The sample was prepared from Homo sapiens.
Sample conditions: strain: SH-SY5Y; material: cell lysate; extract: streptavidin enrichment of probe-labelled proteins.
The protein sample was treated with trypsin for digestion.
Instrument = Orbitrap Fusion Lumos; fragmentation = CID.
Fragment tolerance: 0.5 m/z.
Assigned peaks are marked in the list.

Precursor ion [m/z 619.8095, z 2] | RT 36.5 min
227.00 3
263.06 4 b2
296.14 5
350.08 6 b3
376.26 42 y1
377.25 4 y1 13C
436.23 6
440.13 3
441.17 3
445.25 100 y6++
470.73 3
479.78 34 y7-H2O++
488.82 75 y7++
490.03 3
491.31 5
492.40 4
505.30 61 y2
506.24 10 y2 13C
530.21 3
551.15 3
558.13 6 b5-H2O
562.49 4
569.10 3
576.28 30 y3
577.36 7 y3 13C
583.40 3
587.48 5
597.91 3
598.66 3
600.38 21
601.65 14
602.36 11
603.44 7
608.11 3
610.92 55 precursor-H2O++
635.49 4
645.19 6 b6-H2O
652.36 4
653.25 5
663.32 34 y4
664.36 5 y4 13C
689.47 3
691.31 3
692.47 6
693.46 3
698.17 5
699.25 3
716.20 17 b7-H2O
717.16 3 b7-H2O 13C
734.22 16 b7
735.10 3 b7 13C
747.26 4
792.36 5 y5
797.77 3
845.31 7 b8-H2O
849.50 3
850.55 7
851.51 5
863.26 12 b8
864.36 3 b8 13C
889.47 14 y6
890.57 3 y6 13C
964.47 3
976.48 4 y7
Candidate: FDSPESAEK(tmt) (confident)
Modifications: a TMT 6/10/11-plex tag on K9
Formula: C51[13C]4H84N11[15N]O20
Error: +1.2 ppm
Bond coverage: 7 of 8
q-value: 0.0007
Species: Homo sapiens
Order not shown by the fragments: F1-D2